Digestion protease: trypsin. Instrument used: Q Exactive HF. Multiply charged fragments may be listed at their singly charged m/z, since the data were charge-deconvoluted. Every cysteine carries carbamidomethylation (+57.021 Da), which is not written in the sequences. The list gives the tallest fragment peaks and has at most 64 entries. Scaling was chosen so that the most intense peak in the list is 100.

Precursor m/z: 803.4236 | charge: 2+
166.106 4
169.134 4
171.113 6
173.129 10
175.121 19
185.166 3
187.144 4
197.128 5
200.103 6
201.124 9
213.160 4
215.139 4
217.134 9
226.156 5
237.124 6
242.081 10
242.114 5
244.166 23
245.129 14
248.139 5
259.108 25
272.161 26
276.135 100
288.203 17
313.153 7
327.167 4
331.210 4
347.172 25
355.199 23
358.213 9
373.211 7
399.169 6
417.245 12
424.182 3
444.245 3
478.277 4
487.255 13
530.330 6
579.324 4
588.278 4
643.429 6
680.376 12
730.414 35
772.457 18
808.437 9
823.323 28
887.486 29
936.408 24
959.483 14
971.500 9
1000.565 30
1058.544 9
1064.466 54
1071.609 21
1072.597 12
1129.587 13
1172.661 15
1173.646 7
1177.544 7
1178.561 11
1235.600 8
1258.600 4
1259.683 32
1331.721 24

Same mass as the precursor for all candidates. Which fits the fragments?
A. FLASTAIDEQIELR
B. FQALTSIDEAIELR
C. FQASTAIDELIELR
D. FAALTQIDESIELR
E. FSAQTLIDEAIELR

Option C, FQASTAIDELIELR.

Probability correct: 90%
Peak identities: 175.12 y1+; 200.10 internal QA; 248.14 a2+; 259.11 b2-NH3+; 276.14 b2+; 288.20 y2+; 347.17 b3+; 373.21 internal STAI; 417.25 y3+; 444.25 y7++; 530.33 y4+; 588.28 b6-H2O+; 772.46 y6+; 887.49 y7+; 1000.57 y8+; 1071.61 y9+; 1172.66 y10+; 1259.68 y11+